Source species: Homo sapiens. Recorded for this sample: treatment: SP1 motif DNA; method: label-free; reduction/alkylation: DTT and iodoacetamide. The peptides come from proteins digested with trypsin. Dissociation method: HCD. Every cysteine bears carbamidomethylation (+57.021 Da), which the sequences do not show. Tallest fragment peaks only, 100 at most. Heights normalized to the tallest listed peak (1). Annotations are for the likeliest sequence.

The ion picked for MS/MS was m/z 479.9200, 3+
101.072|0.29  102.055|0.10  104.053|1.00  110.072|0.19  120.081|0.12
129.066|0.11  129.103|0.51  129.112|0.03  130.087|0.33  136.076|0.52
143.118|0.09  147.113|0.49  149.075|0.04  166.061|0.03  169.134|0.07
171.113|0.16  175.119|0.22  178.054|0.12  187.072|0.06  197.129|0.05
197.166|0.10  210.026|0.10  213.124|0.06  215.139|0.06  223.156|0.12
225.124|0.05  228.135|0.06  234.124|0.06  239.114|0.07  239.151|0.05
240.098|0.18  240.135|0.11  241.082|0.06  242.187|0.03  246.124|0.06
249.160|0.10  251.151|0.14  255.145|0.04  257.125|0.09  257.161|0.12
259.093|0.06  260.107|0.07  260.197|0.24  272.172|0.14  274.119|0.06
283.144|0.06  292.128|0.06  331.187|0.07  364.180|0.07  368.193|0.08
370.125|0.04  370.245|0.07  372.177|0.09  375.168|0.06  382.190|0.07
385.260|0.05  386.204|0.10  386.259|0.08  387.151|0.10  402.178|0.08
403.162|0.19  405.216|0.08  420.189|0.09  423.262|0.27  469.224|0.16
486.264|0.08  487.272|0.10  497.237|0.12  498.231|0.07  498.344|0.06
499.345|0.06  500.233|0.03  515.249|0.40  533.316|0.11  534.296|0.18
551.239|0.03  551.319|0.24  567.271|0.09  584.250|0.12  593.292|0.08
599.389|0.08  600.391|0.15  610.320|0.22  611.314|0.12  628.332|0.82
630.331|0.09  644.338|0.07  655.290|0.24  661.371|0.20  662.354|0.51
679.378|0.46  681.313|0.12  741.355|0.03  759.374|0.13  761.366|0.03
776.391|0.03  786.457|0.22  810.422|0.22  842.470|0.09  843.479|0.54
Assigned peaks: 104.053 -> Imm-M; 628.332 -> b5; 136.076 -> Imm-Y; 129.103 -> y1-H2O; 662.354 -> y5-NH3; 147.113 -> y1; 679.378 -> y5; 515.249 -> b4; 130.087 -> y1-NH3; 101.072 -> Imm-Q; 423.262 -> y3; 551.319 -> y4; 260.197 -> y2; 810.422 -> y6; 610.320 -> b5-H2O; 534.296 -> y4-NH3; 759.374 -> b6; 497.237 -> b4-H2O; 120.081 -> b2-H2O²⁺; 257.161 -> b2; 240.135 -> b2-NH3; 386.204 -> b3; 387.151 -> int QEE; 102.055 -> Imm-E; 257.125 -> int QQ; 372.177 -> int EEL; 420.189 -> int QQY; 405.216 -> int QYL; 368.193 -> b3-H2O; 260.107 -> int MQ; 292.128 -> int QY; 259.093 -> int EE; 241.082 -> int EE-H2O; 239.151 -> b2-H2O; 741.355 -> b6-H2O; 500.233 -> int QEEL; 242.187 -> y2-H2O
Shortlist:
* KQEELMQQYLK: confident, 99%
Mods: none
Molecular formula: C63H104N16O20S
Mass error: +3.3 ppm
Intensity explained: 57%
Protein match: Corepressor interacting with RBPJ 1 (CIR1, Q86X95)
Species: Homo sapiens